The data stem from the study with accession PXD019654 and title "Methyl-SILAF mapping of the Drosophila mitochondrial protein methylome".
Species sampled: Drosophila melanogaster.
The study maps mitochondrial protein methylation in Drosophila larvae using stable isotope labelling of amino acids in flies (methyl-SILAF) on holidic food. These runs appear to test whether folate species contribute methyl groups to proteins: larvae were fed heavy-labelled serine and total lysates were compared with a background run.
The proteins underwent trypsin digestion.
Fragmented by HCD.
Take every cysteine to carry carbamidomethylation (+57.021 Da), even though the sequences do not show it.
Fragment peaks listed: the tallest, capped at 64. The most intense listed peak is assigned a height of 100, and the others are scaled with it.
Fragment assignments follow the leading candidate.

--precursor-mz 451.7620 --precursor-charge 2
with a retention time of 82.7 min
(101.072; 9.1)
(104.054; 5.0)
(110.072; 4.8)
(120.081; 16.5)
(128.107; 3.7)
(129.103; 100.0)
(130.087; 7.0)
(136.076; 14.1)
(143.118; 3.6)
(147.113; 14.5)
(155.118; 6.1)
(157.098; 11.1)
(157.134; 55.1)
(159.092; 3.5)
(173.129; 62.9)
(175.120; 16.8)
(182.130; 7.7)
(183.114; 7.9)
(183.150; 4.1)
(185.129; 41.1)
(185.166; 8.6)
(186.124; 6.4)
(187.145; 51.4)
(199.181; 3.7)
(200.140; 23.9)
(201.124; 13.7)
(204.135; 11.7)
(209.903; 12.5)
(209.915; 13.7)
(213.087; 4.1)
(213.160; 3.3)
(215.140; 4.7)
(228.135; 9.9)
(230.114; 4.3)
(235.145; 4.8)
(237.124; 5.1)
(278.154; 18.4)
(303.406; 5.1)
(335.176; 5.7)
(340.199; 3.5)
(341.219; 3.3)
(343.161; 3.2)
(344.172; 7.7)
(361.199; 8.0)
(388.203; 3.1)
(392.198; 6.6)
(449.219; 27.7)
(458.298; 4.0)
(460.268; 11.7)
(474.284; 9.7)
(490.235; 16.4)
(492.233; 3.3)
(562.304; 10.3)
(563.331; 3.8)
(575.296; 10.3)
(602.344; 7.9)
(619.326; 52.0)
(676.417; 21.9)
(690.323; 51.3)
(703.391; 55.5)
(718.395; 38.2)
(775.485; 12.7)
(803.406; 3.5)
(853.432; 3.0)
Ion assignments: y1+ 147.11 | y2+ 204.14 | y3+ 335.18 | y4+ 392.20 | y5+ 449.22 | y6+ 562.30 | y7+ 619.33 | y8+ 718.40 | b2+ 185.13 | b4+ 341.22 | y1-H2O+ 129.10 | y1-NH3+ 130.09 | y2-H2O+ 186.12 | a2+ 157.13 | internal GIG 228.14 | immonium M 104.05
Shortlist: {"ALVGIGGMGK": "99%"}
Modified residues: none | Elemental formula: C39H71N11O11S | Calculated mass: 901.5055 Da | Precursor mass error: +4.3 ppm | Share of listed intensity explained: 40% | Cleavages seen: 8 of 9 | Source protein: Cytochrome c oxidase subunit 7A, mitochondrial (COX7A, Q9VHS2) | Residues: 69-78 | Taxon: Drosophila melanogaster | Measured neutral mass: 901.509 Da | Cleavage: one end was not made by the enzyme | Residues the ladder does not order: A1-L2